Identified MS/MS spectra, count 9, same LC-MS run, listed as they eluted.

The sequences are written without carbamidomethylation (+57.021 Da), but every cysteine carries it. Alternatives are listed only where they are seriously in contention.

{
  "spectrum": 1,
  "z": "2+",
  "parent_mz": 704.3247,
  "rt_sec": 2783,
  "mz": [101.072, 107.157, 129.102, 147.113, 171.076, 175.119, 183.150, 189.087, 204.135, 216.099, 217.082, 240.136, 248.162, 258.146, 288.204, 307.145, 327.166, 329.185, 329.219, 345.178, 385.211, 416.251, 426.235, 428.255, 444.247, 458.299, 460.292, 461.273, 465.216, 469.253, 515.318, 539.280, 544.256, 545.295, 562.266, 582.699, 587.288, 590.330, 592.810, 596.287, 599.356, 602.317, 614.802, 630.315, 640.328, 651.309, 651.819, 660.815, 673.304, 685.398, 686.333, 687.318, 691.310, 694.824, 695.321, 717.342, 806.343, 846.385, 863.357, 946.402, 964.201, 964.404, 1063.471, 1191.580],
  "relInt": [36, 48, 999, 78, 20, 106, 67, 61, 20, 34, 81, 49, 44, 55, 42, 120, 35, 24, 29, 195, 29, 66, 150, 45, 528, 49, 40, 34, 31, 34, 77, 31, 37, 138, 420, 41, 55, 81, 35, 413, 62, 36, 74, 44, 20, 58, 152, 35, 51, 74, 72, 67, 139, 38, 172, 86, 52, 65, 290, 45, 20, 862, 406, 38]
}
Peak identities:
- 147.113: y1 +K
- 307.145: y2 +C
- 465.216: y4 +GT
- 562.266: y5 +P
- 691.310: y6 +E
- 806.343: y7 +D
- 863.357: y8 +G
- 964.404: y9 +T
- 1063.471: y10 +V
- 1191.580: y11 +K
- 596.287: y11++
- 660.815: y12++ +E
- 217.082: b2 +SE
- 345.178: b3 +K
- 444.247: b4 +V
- 545.295: b5 +T
- 602.317: b6 +G
- 717.342: b7 +D
- 846.385: b8 +E
- 129.102: y1-H2O
- 544.256: y5-H2O
- 673.304: y6-H2O
- 946.402: y9-H2O
- 587.288: y11-H2O++
- 327.166: b3-H2O
- 426.235: b4-H2O
- 189.087: a2
- 416.251: a4
- 695.321: precursor-H2O++
- 240.136: internal EK-H2O
- 258.146: internal EK
- 329.219: internal KVT
Hits:
- SEKVTGDEPGTCK (prob. 99%)
Explained intensity: 78%
Bond coverage: 11 of 12

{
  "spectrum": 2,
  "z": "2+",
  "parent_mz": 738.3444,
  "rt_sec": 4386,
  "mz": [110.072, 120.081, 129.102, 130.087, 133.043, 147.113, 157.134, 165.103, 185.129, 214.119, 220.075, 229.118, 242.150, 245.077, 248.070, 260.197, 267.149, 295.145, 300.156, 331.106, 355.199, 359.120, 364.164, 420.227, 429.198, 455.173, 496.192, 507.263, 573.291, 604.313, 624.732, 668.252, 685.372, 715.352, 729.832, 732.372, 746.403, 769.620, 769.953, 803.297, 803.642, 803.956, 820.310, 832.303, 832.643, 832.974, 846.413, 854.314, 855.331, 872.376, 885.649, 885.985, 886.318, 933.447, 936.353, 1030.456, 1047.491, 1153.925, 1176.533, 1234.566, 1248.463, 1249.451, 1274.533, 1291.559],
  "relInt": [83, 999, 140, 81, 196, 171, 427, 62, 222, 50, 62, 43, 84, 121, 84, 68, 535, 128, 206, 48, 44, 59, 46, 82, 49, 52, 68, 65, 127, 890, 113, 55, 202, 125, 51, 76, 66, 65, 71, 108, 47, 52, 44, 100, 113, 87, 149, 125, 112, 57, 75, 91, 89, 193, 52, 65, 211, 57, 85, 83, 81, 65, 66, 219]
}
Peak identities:
- 147.113: y1 +K
- 260.197: y2 +L
- 420.227: y3 +C
- 507.263: y4 +S
- 604.313: y5 +P
- 732.372: y6 +Q
- 846.413: y7 +N
- 933.447: y8 +S
- 1047.491: y9 +N
- 1176.533: y10 +E
- 1291.559: y11 +D
- 185.129: b2 +AL
- 300.156: b3 +D
- 429.198: b4 +E
- 872.376: b8
- 129.102: y1-H2O
- 130.087: y1-NH3
- 715.352: y6-NH3
- 1030.456: y9-NH3
- 1274.533: y11-NH3
- 157.134: a2
- 729.832: precursor-NH3++
- 220.075: internal SC-CO
- 229.118: internal LD
- 245.077: internal DE
- 248.070: internal SC
- 359.120: internal DEN
- 133.043: immonium C(cam)
Hits:
- ALDENSNQPSCLK (prob. 99%)
Explained intensity: 50%
Bond coverage: 11 of 12
Probable second peptide in the scan: FFCSTSCSTGHANNEPCHGEGSCGCK (4+), giving b2 295.145, y3 364.164, b3 455.173, y6 668.252, y8 854.314, y11 1248.463

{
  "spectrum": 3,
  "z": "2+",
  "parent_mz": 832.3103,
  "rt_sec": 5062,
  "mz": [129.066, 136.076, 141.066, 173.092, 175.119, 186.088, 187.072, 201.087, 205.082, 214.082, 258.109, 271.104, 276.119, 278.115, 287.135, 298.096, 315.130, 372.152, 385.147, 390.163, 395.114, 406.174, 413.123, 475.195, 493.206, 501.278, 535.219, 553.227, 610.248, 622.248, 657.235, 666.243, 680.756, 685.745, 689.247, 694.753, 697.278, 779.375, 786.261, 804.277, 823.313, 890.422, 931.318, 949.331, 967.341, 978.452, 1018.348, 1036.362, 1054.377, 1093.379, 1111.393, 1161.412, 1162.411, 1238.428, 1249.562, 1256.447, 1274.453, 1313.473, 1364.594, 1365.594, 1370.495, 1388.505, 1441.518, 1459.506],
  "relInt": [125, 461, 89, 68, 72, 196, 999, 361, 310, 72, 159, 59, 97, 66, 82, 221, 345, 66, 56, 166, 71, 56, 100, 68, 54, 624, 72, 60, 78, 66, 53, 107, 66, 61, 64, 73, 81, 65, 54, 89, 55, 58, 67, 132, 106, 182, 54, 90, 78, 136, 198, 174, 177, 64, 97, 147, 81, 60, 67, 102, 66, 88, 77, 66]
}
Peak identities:
- 205.082: y2 +EG
- 276.119: y3 +A
- 390.163: y5 +GG
- 553.227: y6 +Y
- 610.248: y7 +G
- 697.278: y8 +S
- 689.247: b10
- 804.277: b11 +D
- 967.341: b12 +Y
- 1054.377: b13 +S
- 1111.393: b14 +G
- 1274.453: b15 +Y
- 1388.505: b17 +GG
- 187.072: y2-H2O
- 258.109: y3-H2O
- 315.130: y4-H2O
- 372.152: y5-H2O
- 535.219: y6-H2O
- 214.082: b3-H2O
- 271.104: b4-H2O
- 385.147: b6-H2O
- 786.261: b11-H2O
- 949.331: b12-H2O
- 1036.362: b13-H2O
- 1093.379: b14-H2O
- 1256.447: b15-H2O
- 1313.473: b16-H2O
- 1370.495: b17-H2O
- 1441.518: b18-H2O
- 823.313: precursor-H2O++
- 129.066: internal GA
- 173.092: internal AE-CO
- 186.088: internal GGA
- 201.087: internal AE
- 278.115: internal GYG
- 136.076: immonium Y
Hits:
- GSSGGGGGGDDYSGYGGAEG (prob. 90%)
Explained intensity: 64%
Bond coverage: 8 of 19

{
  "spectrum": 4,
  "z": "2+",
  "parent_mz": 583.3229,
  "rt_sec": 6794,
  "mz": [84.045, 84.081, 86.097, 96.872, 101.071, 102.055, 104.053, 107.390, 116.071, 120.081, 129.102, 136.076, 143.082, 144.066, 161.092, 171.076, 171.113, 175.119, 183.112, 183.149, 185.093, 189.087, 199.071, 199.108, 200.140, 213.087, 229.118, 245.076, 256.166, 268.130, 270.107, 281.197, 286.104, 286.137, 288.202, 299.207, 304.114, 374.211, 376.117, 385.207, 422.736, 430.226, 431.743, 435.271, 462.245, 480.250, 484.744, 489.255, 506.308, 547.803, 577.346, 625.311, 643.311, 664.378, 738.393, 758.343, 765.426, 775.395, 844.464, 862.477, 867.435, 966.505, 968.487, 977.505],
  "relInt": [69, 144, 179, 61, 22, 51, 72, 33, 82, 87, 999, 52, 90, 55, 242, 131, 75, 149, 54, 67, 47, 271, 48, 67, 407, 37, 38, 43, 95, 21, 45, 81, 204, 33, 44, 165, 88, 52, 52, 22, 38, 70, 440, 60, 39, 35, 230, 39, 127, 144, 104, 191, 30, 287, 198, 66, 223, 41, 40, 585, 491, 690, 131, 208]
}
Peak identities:
- 175.119: y1 +R
- 462.245: y3 +TW
- 625.311: y4 +Y
- 738.393: y5 +I
- 867.435: y6 +E
- 966.505: y7 +V
- 547.803: y8++ +K
- 200.140: b2 +AK
- 299.207: b3 +V
- 183.112: b2-NH3
- 281.197: b3-H2O
- 84.045: immonium E-H2O
- 84.081: immonium K-NH3
- 86.097: immonium L/I
- 102.055: immonium E
- 136.076: immonium Y
Hits:
- AKVEIYTWR (prob. 99%)
Explained intensity: 34%
Bond coverage: 7 of 8

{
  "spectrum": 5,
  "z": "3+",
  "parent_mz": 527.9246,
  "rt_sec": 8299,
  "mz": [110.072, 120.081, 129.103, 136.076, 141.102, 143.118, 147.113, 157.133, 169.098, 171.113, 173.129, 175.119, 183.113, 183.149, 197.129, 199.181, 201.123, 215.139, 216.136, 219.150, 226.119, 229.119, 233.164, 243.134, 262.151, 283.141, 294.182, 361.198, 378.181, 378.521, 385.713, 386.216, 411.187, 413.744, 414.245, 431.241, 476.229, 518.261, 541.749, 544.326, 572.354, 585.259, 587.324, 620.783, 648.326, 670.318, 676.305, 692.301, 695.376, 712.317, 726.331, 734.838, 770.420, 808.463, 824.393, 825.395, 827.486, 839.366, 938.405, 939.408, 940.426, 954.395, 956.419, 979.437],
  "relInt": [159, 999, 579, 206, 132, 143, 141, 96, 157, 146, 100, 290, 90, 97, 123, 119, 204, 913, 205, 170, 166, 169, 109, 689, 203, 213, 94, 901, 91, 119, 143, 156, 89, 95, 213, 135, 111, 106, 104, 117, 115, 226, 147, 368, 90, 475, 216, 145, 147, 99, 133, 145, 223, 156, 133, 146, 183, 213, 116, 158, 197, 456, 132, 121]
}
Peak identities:
- 175.119: y1 +R
- 361.198: y2 +W
- 476.229: y3 +D
- 692.301: y5 +TD
- 839.366: y6 +F
- 954.395: y7 +D
- 541.749: y8++ +K
- 585.259: y9++ +S
- 620.783: y10++ +A
- 670.318: y11++ +V
- 734.838: y12++ +E
- 243.134: b2 +LE
- 411.187: y6-H2O++
- 726.331: y12-NH3++
- 215.139: a2
- 143.118: internal VA-CO
- 171.113: internal VA
- 201.123: internal EV-CO
- 216.136: internal SK
- 229.119: internal EV
- 120.081: immonium F
Hits:
- LEVASKDFTDDWR (prob. 99%)
Explained intensity: 52%
Bond coverage: 11 of 12

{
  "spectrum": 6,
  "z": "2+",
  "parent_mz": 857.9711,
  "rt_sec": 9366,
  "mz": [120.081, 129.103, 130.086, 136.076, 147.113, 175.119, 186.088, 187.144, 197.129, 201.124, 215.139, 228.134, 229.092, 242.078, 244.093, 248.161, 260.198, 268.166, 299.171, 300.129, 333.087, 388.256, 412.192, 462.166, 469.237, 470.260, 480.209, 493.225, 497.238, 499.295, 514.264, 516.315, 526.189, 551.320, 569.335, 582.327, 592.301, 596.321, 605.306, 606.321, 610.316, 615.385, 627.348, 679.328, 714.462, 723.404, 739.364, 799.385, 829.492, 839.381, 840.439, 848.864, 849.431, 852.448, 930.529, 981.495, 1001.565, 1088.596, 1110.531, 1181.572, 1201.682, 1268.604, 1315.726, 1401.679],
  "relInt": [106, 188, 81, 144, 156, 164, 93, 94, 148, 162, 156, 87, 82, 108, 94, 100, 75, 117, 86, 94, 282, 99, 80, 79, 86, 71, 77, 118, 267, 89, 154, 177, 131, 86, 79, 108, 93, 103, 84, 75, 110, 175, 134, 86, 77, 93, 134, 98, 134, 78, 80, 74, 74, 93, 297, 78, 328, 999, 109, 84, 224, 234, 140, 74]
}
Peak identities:
- 147.113: y1 +K
- 260.198: y2 +L
- 388.256: y3 +Q
- 516.315: y4 +Q
- 615.385: y5 +V
- 930.529: y8 +TDV
- 1001.565: y9 +A
- 1088.596: y10 +S
- 1201.682: y11 +L
- 1315.726: y12 +N
- 215.139: b2 +LT
- 514.264: b5 +ANN
- 627.348: b6 +L
- 129.103: y1-H2O
- 130.086: y1-NH3
- 197.129: b2-H2O
- 268.166: b3-H2O
- 497.238: b5-NH3
- 610.316: b6-NH3
- 187.144: a2
- 186.088: internal AN
- 201.124: internal LS
- 228.134: internal NL
- 229.092: internal NN
- 300.129: internal ANN
Hits:
- LTANNLSATDVVQQLK (prob. 99%)
Explained intensity: 53%
Bond coverage: 11 of 15

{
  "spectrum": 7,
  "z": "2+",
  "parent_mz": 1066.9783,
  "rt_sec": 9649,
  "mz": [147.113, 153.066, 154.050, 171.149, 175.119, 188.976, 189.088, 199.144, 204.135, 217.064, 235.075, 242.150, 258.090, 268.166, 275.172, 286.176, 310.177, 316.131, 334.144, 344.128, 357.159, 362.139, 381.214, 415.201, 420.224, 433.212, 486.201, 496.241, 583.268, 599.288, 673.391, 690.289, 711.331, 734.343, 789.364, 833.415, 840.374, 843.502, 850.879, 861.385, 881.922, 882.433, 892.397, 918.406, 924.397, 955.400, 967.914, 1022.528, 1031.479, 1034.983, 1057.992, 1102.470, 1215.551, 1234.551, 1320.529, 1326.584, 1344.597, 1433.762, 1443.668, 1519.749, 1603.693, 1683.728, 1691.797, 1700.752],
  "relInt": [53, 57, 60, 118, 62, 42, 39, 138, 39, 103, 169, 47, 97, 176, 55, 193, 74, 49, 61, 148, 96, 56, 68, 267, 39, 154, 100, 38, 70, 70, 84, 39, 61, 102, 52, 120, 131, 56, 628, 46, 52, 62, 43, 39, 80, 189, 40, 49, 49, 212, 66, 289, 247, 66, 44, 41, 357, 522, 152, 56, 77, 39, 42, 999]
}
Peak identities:
- 147.113: y1 +K
- 310.177: y2 +Y
- 381.214: y3 +A
- 496.241: y4 +D
- 583.268: y5 +S
- 711.331: y6 +Q
- 840.374: y7 +E
- 955.400: y8 +D
- 1102.470: y9 +F
- 1215.551: y10 +L
- 1344.597: y11 +E
- 1443.668: y12 +V
- 1603.693: y13 +C
- 1700.752: y14 +P
- 850.879: y14++
- 924.397: y15++ +M[+15.9949]
- 967.914: y16++ +S
- 199.144: b2 +VV
- 286.176: b3 +S
- 433.212: b4 +M[+15.9949]
- 690.289: b6 +PC
- 789.364: b7 +V
- 918.406: b8 +E
- 1326.584: y11-H2O
- 1683.728: y14-NH3
- 892.397: y15-CH4SO++
- 268.166: b3-H2O
- 415.201: b4-H2O
- 171.149: a2
- 1034.983: precursor-CH4SO++
- 217.064: internal SM[+15.9949]-H2O
- 235.075: internal SM[+15.9949]
- 258.090: internal PC
- 316.131: internal VSM[+15.9949]-H2O
- 334.144: internal VSM[+15.9949]
- 357.159: internal PCV
- 486.201: internal PCVE
- 599.288: internal PCVEL
Hits:
- VVSM[+15.9949]PCVELFDEQSDAYK (prob. 99%)
Explained intensity: 74%
Bond coverage: 16 of 17

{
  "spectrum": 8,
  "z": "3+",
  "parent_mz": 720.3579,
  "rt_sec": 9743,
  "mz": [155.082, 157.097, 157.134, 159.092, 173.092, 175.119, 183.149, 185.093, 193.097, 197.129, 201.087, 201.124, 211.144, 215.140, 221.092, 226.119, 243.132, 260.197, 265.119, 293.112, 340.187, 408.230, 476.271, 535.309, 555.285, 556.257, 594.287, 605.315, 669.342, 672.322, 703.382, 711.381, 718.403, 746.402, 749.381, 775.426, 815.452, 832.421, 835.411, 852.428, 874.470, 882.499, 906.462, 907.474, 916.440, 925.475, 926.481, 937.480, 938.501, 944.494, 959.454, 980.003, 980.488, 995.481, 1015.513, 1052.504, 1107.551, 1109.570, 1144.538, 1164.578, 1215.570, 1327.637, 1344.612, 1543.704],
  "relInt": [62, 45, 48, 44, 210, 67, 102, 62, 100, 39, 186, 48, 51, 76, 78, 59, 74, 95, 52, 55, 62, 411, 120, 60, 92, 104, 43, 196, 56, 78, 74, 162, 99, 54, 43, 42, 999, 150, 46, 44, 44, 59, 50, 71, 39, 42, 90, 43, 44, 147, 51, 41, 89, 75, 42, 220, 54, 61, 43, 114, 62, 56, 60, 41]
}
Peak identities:
- 260.197: y2 +LK
- 476.271: y4 +SE
- 605.315: y5 +E
- 718.403: y6 +I
- 815.452: y7 +P
- 408.230: y7++
- 944.494: y8 +E
- 1107.551: y9 +Y
- 1164.578: y10 +G
- 1327.637: y11 +Y
- 906.462: y15++
- 201.087: b2 +AE
- 703.382: b6
- 832.421: b7 +E
- 995.481: b8 +Y
- 1052.504: b9 +G
- 1215.570: b10 +Y
- 1344.612: b11 +E
- 926.481: y8-H2O
- 173.092: a2
- 183.149: internal PI-CO
- 193.097: internal YG-CO
- 211.144: internal PI
- 215.140: internal LE-CO
- 221.092: internal YG
- 243.132: internal LE
- 265.119: internal EY-CO
- 293.112: internal EY
- 340.187: internal EPI
- 669.342: internal PIESEL
Hits:
- AEFNKLEYGYEPIESELK (prob. 99%)
Explained intensity: 68%
Bond coverage: 12 of 17

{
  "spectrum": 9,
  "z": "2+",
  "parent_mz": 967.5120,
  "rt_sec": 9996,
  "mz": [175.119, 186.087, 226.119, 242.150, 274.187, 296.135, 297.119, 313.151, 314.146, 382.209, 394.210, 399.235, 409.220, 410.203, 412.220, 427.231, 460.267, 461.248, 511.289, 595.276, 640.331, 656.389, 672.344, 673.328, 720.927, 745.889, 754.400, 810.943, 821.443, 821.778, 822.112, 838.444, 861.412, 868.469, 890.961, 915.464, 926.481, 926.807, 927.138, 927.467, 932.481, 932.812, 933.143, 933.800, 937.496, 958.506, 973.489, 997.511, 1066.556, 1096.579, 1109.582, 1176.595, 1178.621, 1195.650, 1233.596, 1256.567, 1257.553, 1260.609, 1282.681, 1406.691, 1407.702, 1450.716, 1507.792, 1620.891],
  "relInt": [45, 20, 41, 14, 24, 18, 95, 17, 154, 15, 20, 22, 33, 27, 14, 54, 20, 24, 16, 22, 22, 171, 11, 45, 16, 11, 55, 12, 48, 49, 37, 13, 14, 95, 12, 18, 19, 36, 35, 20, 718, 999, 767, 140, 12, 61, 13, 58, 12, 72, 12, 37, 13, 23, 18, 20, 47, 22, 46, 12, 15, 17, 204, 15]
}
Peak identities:
- 175.119: y1 +R
- 274.187: y2 +V
- 460.267: y3 +W
- 656.389: y5 +PV
- 868.469: y7 +PD
- 997.511: y8 +E
- 1096.579: y9 +V
- 1195.650: y10 +V
- 1282.681: y11 +S
- 1507.792: y13 +PQ
- 754.400: y13++
- 810.943: y14++ +L
- 186.087: b2 +QG
- 314.146: b3 +Q
- 427.231: b4 +L
- 838.444: b8
- 1066.556: b10 +VE
- 1178.621: y10-NH3
- 745.889: y13-NH3++
- 296.135: b3-H2O
- 297.119: b3-NH3
- 409.220: b4-H2O
- 410.203: b4-NH3
- 399.235: a4
- 958.506: precursor-H2O++
- 313.151: internal PQS
- 412.220: internal PQSV
- 511.289: internal PQSVV
- 640.331: internal PQSVVE
Hits:
- QGQLPQSVVEPDPVWVR (prob. 99%)
Explained intensity: 30%
Bond coverage: 12 of 16

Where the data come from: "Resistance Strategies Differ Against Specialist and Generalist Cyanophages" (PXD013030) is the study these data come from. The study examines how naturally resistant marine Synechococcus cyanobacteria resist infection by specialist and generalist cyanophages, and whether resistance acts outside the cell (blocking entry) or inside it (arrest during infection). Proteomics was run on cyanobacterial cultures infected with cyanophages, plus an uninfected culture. Proteins extracted in 2% SDC with sonication, reduced, alkylated and digested twice with trypsin, desalted on C18 tips; label-free reverse-phase nanoLC (180 min gradient) on a Q Exactive Plus, positive mode, top-10 HCD. Sample details: organism: Synechococcus; treatment: cyanophage infection. Protein digestion was performed with trypsin. The fragments were produced by HCD.